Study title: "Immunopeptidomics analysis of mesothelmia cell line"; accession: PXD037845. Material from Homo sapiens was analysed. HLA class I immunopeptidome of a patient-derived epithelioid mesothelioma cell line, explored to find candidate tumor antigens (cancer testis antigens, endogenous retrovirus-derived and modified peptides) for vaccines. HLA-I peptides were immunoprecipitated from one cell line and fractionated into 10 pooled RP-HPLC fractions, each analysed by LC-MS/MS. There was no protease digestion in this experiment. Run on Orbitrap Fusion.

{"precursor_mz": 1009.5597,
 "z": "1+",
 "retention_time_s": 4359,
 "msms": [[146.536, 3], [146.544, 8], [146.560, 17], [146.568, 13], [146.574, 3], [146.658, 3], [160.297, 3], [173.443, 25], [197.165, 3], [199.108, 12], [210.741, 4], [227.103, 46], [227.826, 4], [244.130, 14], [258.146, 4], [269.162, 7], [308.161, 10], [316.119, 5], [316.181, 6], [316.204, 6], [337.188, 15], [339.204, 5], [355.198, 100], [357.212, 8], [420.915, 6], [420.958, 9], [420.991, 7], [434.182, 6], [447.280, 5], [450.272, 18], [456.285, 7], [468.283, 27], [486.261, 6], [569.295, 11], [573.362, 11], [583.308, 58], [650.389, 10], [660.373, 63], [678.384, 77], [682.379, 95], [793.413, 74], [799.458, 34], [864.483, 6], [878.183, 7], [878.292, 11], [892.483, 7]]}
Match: (-17.03)-QVPEKLDVV - almost certain
PTMs: cyclisation to pyroglutamate on the N-terminus | Molecular formula: C46H76N10O15 | Precursor mass error: +3.2 ppm | Share of listed intensity explained: 69% | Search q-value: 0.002 | Protein: All-trans-retinol 13,14-reductase (RETSAT, Q6NUM9) | Precursor neutral mass: 1008.552 Da | Order not shown by the fragments: Q1-V2, K5-L6
Peak labels: 308.161 (b3), 337.188 (int PEK-H2O), 355.198 (int PEK), 357.212 (int KLD), 456.285 (int KLDV), 468.283 (int PEKL), 486.261 (int EKLD), 573.362 (y5), 583.308 (int PEKLD), 650.389 (a6), 660.373 (b6-H2O), 678.384 (b6), 682.379 (int PEKLDV), 793.413 (b7), 799.458 (y7), 864.483 (a8), 892.483 (b8)